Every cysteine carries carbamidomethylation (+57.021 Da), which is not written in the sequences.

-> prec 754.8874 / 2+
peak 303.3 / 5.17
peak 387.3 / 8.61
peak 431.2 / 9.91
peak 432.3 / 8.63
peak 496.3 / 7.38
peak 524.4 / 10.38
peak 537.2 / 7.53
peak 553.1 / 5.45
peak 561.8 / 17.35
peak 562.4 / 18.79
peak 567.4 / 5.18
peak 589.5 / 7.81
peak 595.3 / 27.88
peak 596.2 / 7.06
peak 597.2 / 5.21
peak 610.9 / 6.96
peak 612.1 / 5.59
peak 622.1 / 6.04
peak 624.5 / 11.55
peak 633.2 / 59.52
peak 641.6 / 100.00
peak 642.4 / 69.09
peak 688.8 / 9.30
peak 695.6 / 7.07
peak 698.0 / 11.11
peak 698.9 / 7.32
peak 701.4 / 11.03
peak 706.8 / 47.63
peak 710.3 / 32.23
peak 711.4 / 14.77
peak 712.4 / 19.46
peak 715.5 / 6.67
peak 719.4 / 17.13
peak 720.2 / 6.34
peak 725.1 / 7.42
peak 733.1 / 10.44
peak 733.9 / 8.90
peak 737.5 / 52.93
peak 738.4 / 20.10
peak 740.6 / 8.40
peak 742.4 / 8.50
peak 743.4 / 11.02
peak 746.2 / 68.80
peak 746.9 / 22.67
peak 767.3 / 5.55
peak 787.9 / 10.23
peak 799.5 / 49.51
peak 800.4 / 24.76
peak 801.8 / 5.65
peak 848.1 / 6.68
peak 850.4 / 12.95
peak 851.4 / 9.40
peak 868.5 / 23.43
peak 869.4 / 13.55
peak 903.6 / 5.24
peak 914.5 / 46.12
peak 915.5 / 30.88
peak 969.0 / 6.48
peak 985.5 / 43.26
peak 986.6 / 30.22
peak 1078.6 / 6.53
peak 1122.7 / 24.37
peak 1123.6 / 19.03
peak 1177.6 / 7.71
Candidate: LLCHADGTPLGAGAR [0.99]
PTMs: only the fixed ones
Precursor mass error: +2.5 ppm
Matched intensity: 54%
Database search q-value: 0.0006
Protein match: Glutathione hydrolase 6 (GGT6, Q6P531)
Protein's organism: Homo sapiens
Observed mass: 1507.760 Da
Peptide ends: one end was not made by the enzyme
Stretches of unproven order: L1-C3, P9-L10, G11-A12, G13-R15
Marked peaks:
ion	m/z
y7	641.6
precursor-18^2	746.2
y9	799.5
y10	914.5
y11	985.5
b6	710.3
y10 isotope	915.5
y11 isotope	986.6
b5	595.3
y9 isotope	800.4
y12	1122.7
b8	868.5
y12 isotope	1123.6
y12^2	561.8
b6 isotope	711.4
b8 isotope	869.4
b8-18	850.4
b4	524.4
y5	431.2
b3	387.3
y8	742.4
a4	496.3
b5 isotope	596.2
b10	1078.6
b7	767.3
a5	567.4
y3	303.3

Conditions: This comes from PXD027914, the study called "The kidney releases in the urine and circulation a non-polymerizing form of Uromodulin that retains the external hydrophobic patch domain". The sample originates from Homo sapiens. Sample details: method: Orbitrap Fusion Lumos, trypsin digest, CID. Proteolysis: trypsin. The technique used to fragment the peptides was CID. Fragment tolerance: 0.5 m/z.